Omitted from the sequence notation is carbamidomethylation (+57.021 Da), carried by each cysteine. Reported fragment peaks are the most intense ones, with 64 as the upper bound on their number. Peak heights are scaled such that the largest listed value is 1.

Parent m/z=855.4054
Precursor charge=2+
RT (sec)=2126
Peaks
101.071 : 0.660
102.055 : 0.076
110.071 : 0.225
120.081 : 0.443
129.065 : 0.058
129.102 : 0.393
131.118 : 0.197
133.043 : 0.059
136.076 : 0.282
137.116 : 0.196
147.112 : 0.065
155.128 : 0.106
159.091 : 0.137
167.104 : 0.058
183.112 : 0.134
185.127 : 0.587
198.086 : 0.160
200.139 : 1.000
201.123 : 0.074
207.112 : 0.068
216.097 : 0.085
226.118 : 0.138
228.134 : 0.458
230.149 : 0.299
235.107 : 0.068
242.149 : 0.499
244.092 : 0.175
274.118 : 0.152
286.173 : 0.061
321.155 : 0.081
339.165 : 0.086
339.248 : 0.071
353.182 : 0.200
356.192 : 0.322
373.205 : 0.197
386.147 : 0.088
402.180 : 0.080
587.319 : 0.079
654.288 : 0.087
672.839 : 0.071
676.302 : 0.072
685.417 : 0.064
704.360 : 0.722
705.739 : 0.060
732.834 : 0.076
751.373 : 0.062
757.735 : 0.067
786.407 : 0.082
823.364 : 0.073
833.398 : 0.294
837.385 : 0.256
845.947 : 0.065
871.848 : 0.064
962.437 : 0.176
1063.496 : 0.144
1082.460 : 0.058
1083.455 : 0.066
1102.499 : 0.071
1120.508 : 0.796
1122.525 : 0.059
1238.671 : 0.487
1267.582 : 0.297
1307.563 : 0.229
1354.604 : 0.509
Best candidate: NLQSFGTEEPAYSTR(+10.01) - 0.99
PTMs: a heavy SILAC label on R15
Molecular formula: C67[13C]6H110N16[15N]4O27
Precursor mass error: +1.8 ppm
Share of listed intensity explained: 62%
Bonds covered: 11 of 14
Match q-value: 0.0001
Protein match: Histone acetyltransferase KAT7 (KAT7, O95251)
Species: Homo sapiens
Observed mass: 1708.796 Da
Order not shown by the fragments: N1-L2, P10-Y12
Ions assigned: {"immonium Q": 101.071, "immonium E": 102.055, "immonium F": 120.081, "immonium Y": 136.076, "y1": 185.127, "int(QS-18)": 198.086, "a2": 200.139, "int(SF-28)": 207.112, "int(QS)": 216.097, "b2": 228.134, "int(SF)": 235.107, "int(LQ)": 242.149, "y2": 286.173, "b3-17": 339.165, "b3": 356.192, "y3": 373.205, "y6": 704.360, "y13-18^2+": 732.834, "y7": 833.398, "y8": 962.437, "y9": 1063.496, "y10-18": 1102.499, "y10": 1120.508, "y11": 1267.582, "y12": 1354.604}

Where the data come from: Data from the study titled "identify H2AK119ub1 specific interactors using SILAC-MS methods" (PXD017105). Material from Homo sapiens was analysed. Sample conditions: strain: HEK293T; material: nuclear extract pull-down; extract: mononucleosome pull-down, in-gel digest; bait: H2AK119ub1 mononucleosome and unmodified H2A mononucleosome mixed. The sample was digested using trypsin. The fragmentation method was HCD, and the measurements were made on Q Exactive.